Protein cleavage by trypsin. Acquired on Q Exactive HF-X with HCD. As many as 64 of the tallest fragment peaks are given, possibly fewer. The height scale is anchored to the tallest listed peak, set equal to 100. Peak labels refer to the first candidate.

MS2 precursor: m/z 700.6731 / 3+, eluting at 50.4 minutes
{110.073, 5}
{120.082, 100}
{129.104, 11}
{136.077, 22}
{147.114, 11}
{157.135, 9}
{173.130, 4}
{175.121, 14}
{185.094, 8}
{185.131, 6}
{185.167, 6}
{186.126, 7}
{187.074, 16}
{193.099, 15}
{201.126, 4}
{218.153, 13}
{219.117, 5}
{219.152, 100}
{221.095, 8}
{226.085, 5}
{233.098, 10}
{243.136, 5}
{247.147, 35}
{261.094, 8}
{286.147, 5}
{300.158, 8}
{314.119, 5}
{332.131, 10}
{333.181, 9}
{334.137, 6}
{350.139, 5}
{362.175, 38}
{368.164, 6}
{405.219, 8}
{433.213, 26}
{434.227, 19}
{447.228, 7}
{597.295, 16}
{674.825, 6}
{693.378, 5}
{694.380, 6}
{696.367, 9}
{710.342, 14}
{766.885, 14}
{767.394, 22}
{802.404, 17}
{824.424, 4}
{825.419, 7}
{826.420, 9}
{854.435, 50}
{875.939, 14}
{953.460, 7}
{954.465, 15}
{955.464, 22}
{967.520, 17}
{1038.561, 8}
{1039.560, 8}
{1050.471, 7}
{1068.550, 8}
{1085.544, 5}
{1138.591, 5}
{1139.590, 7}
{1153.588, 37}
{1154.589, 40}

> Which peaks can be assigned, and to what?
{"y1 +K": 147.114, "y2 +A": 218.153, "y3 +D": 333.181, "y9": 1050.471, "y12^2 +NAI": 674.825, "y13^2 +A": 710.342, "y14^2 +L": 766.885, "y15^2 +A": 802.404, "y16^2 +F": 875.939, "b2 +Q[+0.9840]G": 187.074, "b3 +Y": 350.139, "y1-H2O": 129.104, "y2-NH3": 201.126, "b3-H2O": 332.131, "int GYF": 368.164, "immonium H": 110.073, "immonium F": 120.082, "immonium Y": 136.077, "y14^2 M+1": 767.394}

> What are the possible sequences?
Q[+0.9840]GYFALANAIHQAHEDDAK, probability 99%

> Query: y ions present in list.
y1, y2, y3, y9, y12, y13, y14, y15 and y16.

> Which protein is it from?
Universal stress protein (KII88_02710, A0AB35FY81, Leuconostoc gelidum), residues 25 to 43 (other genes whose proteins hold it: 1).

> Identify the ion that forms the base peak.
What appears at m/z 120.082 is immonium F, namely the immonium ion of phenylalanine.

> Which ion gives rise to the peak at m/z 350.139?
The peak at m/z 350.139 comes from b3, that is, the first 3 residues (QGY), charge 1+.